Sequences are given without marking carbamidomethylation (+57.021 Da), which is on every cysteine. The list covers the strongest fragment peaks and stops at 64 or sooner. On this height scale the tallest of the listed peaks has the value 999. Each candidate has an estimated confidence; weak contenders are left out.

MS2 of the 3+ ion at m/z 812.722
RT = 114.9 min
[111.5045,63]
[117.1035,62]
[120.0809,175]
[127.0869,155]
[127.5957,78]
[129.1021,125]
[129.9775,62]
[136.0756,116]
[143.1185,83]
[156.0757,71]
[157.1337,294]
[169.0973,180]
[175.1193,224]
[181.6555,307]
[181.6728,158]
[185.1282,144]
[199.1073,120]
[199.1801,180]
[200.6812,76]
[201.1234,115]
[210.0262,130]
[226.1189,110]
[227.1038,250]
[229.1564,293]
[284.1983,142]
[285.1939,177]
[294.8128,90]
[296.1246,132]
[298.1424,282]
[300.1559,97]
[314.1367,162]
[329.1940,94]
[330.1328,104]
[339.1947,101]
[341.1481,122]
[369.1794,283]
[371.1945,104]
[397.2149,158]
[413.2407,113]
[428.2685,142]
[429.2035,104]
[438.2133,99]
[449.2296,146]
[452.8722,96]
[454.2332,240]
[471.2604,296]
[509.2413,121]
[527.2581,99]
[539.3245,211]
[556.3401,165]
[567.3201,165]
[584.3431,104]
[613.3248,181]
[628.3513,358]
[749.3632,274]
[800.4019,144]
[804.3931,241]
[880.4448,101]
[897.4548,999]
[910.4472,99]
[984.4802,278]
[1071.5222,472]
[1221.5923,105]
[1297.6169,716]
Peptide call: AIVEEAPAEASAPESSPGDAEVGPR 99%
Modifications: none | Elemental formula: C102H162N28O41 | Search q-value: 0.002 | Protein: Probable multifunctional mycocerosic acid synthase membrane-associated Mas (mas, I6Y231) | Species: Mycobacterium tuberculosis | Cleavage: one end was not made by the enzyme | Order not shown by the fragments: A1-I2, E5-A6, P7-E9, A10-A12, P13-E14, G18-D19, A20-E21, G23-P24
Fragment ions: 897.4548: y9, 1297.6169: y13, 1071.5222: y11, 628.3513: y6, 157.1337: a2, 369.1794: internal EAPA, 298.1424: internal EAP, 984.4802: y10, 175.1193: y1, 613.3248: b6, 314.1367: internal PES, 449.2296: y9^2+, 800.4019: y8, 185.1282: b2, 284.1983: b3, 428.2685: y4, 296.1246: internal PES-H2O, 341.1481: internal PGDA, 413.2407: b4, 330.1328: internal EEA, 429.2035: internal VEEA, 910.4472: b9, 527.2581: y11-H2O^2+, 300.1559: internal AEV, 329.1940: y3

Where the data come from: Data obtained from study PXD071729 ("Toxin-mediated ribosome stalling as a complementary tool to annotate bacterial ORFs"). Source organism: Mycobacterium tuberculosis H37Rv. Proteins were subjected to digestion with trypsin. The data come from Orbitrap Eclipse.